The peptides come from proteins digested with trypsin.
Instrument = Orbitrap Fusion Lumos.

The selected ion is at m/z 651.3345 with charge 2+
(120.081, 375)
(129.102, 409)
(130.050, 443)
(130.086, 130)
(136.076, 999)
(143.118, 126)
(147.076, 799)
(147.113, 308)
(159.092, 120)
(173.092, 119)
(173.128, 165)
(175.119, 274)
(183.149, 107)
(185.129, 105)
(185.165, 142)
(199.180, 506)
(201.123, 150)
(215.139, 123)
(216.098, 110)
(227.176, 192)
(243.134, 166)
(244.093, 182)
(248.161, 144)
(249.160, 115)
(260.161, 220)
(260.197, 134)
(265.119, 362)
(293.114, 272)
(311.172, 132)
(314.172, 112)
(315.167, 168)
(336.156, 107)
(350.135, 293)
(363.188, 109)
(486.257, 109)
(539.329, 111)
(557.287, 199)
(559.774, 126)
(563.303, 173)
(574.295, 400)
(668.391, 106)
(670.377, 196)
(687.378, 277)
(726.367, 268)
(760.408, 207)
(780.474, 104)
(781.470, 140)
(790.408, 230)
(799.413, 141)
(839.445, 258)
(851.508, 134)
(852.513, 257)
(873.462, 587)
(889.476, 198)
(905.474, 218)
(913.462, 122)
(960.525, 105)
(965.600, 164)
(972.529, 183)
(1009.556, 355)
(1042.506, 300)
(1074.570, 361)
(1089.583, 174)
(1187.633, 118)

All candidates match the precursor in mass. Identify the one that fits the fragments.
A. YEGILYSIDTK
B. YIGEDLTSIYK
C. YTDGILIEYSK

A fits best. Looking at matched b and y ions, we get 9 for A, 2 for B and 3 for C.

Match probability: 99%
Matched peaks: 129.102: y1-H2O, 130.086: y1-NH3, 136.076: immonium Y, 147.113: y1, 248.161: y2, 265.119: a2, 293.114: b2, 350.135: b3, 363.188: y3, 563.303: y5, 726.367: y6, 839.445: y7, 1009.556: y9